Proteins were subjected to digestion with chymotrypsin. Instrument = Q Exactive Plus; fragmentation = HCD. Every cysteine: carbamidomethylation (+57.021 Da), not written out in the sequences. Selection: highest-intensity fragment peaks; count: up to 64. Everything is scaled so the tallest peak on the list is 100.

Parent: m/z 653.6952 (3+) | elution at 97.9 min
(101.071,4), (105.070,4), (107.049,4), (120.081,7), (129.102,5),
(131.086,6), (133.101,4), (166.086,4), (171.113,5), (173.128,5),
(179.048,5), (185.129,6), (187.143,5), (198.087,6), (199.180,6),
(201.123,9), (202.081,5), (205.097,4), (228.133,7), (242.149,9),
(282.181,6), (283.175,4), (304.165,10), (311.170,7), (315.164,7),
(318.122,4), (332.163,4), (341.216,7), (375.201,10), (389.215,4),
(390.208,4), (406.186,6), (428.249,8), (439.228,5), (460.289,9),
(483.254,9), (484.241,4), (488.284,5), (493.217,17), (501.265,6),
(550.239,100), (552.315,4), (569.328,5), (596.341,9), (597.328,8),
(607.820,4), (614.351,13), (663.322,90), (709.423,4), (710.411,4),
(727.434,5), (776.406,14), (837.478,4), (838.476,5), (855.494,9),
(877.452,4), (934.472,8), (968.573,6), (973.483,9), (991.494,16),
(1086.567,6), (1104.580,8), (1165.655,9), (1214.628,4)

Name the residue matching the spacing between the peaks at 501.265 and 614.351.
Gap: 113.086 | Match: leucine or isoleucine (L/I) | Residue mass: 113.084

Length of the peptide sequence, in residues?
Its length is 19 residues.

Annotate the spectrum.
imm Q 101.071 | int(LG) 171.113 | a2 173.128 | y1 179.048 | b2 201.123 | int(SN) 202.081 | int(NI) 228.133 | int(IQ) 242.149 | b3-18 282.181 | int(SNI) 315.164 | y2-17 318.122 | y6(2+) 332.163 | int(NII) 341.216 | y3 406.186 | int(SNII) 428.249 | y8(2+) 439.228 | b5-18 483.254 | b5-17 484.241 | y4 493.217 | b5 501.265 | y5 550.239 | b6-18 596.341 | b6-17 597.328 | y12-18(2+) 607.820 | b6 614.351 | y6 663.322 | b7-18 709.423 | b7-17 710.411 | b7 727.434 | y7 776.406 | b8-18 837.478 | b8-18 M+1 838.476 | b8 855.494 | y8 877.452 | y9 934.472 | b9 968.573 | y10-18 973.483 | y10 991.494 | y11-18 1086.567 | y11 1104.580 | b12-18 1165.655 | y12-18 1214.628

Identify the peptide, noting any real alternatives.
LSVSNIIQLGGTIIGSARC
Assignment confidence: 99%

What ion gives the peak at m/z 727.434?
The identity of the m/z 727.434 peak is b7: the first 7 residues (LSVSNII), charge 1+.